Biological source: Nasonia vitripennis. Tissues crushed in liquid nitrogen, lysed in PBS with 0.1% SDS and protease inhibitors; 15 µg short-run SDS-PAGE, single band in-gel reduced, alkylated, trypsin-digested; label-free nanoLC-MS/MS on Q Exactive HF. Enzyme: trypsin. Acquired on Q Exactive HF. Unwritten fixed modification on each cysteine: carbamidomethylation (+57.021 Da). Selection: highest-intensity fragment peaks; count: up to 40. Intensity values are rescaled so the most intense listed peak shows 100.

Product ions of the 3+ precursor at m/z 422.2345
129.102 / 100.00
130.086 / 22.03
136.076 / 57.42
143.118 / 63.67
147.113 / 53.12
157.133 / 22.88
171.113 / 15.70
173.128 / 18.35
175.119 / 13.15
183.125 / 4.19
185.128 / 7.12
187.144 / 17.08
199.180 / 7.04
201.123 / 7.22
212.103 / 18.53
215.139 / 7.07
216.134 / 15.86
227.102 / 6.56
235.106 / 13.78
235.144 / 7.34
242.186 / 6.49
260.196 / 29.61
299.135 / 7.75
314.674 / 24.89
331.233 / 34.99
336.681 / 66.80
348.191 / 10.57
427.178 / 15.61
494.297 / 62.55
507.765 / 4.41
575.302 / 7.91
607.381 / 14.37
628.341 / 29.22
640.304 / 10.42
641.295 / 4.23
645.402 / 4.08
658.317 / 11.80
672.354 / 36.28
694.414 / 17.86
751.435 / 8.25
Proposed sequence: SKPNSGSLYAIK - 0.99
Mods: none | Matched intensity: 53% | Backbone bonds with an ion: 8 of 11 | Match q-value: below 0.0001 | Protein's organism: Nasonia vitripennis | Stretches of unproven order: S1-K2, P3-S5
Annotated peaks: y1-H2O+ = 129.10 | y1-NH3+ = 130.09 | imm(Y) = 136.08 | y1+ = 147.11 | b2+ = 216.13 | y2-H2O+ = 242.19 | y2+ = 260.20 | internal PNS = 299.14 | y3+ = 331.23 | internal LYA = 348.19 | y4+ = 494.30 | y5+ = 607.38 | b7-H2O+ = 640.30 | b7-NH3+ = 641.30 | b7+ = 658.32 | y6+ = 694.41 | y7+ = 751.44